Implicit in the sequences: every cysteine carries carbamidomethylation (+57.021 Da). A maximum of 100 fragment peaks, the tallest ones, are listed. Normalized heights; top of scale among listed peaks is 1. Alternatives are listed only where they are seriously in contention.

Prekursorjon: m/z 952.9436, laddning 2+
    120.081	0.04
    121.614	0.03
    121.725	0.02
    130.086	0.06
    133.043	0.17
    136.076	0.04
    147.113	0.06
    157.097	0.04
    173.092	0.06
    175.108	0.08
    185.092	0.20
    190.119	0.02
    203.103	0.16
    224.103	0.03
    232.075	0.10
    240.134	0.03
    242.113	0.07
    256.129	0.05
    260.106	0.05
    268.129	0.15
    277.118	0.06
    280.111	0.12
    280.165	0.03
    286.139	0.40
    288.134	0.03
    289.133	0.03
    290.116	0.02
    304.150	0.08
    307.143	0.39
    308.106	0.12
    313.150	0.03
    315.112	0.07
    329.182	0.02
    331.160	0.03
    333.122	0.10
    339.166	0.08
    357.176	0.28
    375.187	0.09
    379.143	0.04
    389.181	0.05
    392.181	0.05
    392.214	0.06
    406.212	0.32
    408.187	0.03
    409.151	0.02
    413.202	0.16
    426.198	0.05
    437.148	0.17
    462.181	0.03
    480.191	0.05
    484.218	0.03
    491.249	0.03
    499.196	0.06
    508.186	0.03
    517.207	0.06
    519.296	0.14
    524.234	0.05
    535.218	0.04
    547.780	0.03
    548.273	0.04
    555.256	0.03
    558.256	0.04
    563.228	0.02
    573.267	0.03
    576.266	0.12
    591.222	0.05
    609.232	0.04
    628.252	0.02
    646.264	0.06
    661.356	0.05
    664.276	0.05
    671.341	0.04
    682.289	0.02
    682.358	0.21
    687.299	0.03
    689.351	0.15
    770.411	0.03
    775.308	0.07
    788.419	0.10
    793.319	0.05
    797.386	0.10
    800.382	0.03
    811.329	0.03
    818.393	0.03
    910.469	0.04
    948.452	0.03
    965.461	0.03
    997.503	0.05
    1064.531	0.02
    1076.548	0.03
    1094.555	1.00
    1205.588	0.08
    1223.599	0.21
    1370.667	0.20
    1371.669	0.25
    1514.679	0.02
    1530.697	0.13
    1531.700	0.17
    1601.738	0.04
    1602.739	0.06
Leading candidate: TTTACFEPSLDYIVCK (very high, 99%)
Chemical formula: C83H129N19O28S2 | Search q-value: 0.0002 | From protein: Ammonium-dependent carbamoyl phosphate synthetase (A0A0F7ST74) | Observed mass: 1903.873 Da | Order not shown by the fragments: none
Peak assignments: 147.11 is y1, 307.14 is y2, 406.21 is y3, 519.30 is y4, 682.36 is y5, 797.39 is y6, 910.47 is y7, 997.50 is y8, 1094.56 is y9, 547.78 is y9^2, 1223.60 is y10, 1370.67 is y11, 1530.70 is y12, 1601.74 is y13, 203.10 is b2, 304.15 is b3, 375.19 is b4, 535.22 is b5, 682.29 is b6, 811.33 is b7, 130.09 is y1-NH3, 289.13 is y2-H2O, 290.12 is y2-NH3, 389.18 is y3-NH3, 1076.55 is y9-H2O, 1205.59 is y10-H2O, 185.09 is b2-H2O, 286.14 is b3-H2O, 357.18 is b4-H2O, 517.21 is b5-H2O, 664.28 is b6-H2O, 793.32 is b7-H2O, 175.11 is a2, 173.09 is internal-TA, 232.08 is internal-AC, 260.11 is internal-VC, 277.12 is internal-FE, 280.11 is internal-CF-CO, 308.11 is internal-CF, 315.11 is internal-TAC-H2O, 333.12 is internal-TAC, 379.14 is internal-ACF, 392.18 is internal-LDY, 413.20 is internal-PSLD, 437.15 is internal-CFE, 480.19 is internal-TACF, 491.25 is internal-DYIV, 508.19 is internal-ACFE, 576.27 is internal-PSLDY, 689.35 is internal-PSLDYI, 120.08 is immonium F, 133.04 is immonium C(cam), 136.08 is immonium Y, 1371.67 is y11+i, 1531.70 is y12+i, 1602.74 is y13+i

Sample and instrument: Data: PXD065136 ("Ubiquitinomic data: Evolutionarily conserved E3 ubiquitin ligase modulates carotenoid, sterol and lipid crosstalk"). Sampled organism(s): Phaffia rhodozyma. The sample: strain: CBS 6938; material: cells; time: 12 h culture; extract: K-ε-GG ubiquitin remnant peptide enrichment. The peptides come from proteins digested with trypsin. The mass spectrometer used was Q Exactive HF-X, with HCD as the fragmentation method.